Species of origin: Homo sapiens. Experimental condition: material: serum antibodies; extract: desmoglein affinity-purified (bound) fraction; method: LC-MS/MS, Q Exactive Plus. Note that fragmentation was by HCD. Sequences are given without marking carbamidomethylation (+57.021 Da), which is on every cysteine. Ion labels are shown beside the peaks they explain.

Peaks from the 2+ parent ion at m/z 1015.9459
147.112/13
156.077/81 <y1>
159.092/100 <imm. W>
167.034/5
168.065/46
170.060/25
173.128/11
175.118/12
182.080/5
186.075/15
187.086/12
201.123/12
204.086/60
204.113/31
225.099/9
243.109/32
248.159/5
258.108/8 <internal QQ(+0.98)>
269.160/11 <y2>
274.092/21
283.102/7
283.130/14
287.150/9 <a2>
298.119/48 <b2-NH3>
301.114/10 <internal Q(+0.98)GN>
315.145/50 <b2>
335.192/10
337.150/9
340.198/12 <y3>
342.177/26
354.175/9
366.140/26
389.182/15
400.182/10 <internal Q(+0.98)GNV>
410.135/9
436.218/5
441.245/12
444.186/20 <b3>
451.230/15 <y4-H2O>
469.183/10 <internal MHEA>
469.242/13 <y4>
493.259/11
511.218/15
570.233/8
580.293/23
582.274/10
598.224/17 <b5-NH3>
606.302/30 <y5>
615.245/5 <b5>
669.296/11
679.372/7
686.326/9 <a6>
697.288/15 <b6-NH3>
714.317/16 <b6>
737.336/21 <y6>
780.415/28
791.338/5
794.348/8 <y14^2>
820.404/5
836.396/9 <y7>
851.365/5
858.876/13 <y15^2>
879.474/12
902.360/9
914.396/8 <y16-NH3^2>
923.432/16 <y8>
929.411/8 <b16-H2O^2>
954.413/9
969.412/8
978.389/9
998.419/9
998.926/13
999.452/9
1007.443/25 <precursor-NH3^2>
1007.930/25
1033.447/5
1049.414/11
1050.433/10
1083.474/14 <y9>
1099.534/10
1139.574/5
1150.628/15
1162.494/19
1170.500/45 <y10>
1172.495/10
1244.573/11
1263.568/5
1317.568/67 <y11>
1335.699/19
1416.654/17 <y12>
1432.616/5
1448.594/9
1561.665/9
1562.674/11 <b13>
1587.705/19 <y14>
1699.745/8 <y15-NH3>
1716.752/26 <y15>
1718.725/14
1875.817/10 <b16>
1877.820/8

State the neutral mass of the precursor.
The calculation (m/z − 1.00728) × 2 returns 2029.877 Da.

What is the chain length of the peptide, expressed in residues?
Length: 17 residues.

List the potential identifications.
WQQ(+0.98)GNVFSCSVMHEALH
Probability correct: 99%